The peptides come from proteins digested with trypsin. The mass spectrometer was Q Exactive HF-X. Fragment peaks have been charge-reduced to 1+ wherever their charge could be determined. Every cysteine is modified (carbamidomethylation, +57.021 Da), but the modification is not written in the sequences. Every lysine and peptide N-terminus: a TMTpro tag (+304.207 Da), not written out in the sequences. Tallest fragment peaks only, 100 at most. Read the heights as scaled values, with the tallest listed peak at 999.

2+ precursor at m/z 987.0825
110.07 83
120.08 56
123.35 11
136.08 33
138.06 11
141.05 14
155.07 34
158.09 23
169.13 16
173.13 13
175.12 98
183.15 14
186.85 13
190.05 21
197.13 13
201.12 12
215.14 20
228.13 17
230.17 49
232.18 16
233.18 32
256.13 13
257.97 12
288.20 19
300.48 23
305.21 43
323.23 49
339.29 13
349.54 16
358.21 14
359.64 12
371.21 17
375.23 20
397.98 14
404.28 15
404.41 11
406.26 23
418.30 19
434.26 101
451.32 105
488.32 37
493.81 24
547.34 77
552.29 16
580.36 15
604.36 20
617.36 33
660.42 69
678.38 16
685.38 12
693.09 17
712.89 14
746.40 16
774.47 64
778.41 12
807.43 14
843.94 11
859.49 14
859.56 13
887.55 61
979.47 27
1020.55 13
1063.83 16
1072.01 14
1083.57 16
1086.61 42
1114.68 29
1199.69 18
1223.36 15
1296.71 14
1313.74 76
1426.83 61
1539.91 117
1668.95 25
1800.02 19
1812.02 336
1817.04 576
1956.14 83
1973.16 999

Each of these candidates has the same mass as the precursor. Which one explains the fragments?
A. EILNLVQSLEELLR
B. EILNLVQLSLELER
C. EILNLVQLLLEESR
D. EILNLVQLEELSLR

D (EILNLVQLEELSLR). Matching b and y ions: 14 for A, 14 for B, 14 for C and 18 for D.

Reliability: 99%
Fragment annotation: y1 = 175.12, y2 = 288.20, y3 = 375.23, y4 = 488.32, y5 = 617.36, y6 = 746.40, y7 = 859.49, y9 = 1086.61, y10 = 1199.69, y11 = 1313.74, y12 = 1426.83, y13 = 1539.91, b1 = 434.26, b2 = 547.34, b3 = 660.42, b4 = 774.47, b5 = 887.55, b7 = 1114.68, y1-NH3 = 158.09, y3-NH3 = 358.21, y11-NH3 = 1296.71, b12-NH3 = 1668.95, a1 = 406.26, a5 = 859.56, p = 1973.16, whole tag = 305.21